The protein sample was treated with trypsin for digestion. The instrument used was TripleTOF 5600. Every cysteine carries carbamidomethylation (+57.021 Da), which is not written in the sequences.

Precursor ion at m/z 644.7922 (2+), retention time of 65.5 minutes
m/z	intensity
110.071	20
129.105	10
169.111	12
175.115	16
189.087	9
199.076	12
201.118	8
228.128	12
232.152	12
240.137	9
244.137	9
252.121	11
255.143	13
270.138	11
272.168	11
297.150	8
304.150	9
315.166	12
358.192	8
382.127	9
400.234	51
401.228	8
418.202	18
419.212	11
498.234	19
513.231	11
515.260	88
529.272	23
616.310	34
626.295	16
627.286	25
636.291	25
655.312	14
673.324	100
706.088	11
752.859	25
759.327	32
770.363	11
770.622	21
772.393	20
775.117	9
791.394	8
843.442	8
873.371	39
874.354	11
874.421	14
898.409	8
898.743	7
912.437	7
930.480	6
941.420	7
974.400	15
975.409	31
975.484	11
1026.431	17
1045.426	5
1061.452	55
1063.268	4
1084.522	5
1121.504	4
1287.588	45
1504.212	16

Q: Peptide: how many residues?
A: It contains 13 residues.

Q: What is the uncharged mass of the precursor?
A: Take the m/z, subtract 1.00728, multiply what remains by 2, and you get 1287.570 Da.

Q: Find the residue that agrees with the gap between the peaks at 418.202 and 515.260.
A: The match is proline (P): gap 97.058, residue mass 97.053.

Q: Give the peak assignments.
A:
ion	m/z
b4+	315.166
y4+	418.202
y5-NH3+	498.234
b6-NH3+	513.231
y5+	515.260
y6-H2O+	626.295
y7+	759.327
y8+	873.371
y10+	1061.452

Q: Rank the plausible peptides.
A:
  GGLSTNDEPGGER (prob. 99%)

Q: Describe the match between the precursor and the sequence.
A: m/z calculated: 644.7918. Resulting error: +0.6 ppm.